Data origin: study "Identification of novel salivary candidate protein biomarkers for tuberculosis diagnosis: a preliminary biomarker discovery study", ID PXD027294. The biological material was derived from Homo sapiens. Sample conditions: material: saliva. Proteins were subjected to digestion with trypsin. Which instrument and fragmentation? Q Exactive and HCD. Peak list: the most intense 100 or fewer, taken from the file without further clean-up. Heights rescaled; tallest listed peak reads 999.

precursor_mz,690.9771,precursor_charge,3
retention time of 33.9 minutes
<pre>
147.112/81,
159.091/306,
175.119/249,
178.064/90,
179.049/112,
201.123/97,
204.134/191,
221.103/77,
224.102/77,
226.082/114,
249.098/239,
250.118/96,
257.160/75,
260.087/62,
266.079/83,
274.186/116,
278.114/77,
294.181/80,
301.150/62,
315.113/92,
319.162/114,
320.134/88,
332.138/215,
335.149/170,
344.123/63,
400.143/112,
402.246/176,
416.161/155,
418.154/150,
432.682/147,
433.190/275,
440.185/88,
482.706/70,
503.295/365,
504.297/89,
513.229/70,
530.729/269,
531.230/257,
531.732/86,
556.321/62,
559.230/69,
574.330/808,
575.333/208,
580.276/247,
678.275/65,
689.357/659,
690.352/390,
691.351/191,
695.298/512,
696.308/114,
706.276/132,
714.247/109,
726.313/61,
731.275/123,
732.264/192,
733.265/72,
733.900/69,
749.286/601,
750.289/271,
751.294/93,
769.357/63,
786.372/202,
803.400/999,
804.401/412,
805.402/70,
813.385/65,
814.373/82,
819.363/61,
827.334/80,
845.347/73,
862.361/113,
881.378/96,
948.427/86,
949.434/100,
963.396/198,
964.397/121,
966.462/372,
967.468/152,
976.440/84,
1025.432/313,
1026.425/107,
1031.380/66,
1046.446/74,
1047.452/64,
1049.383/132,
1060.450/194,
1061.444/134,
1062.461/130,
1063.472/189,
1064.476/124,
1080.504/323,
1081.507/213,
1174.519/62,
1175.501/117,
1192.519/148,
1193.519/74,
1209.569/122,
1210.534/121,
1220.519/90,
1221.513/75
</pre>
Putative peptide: none found
Precursor neutral mass: 2069.909 Da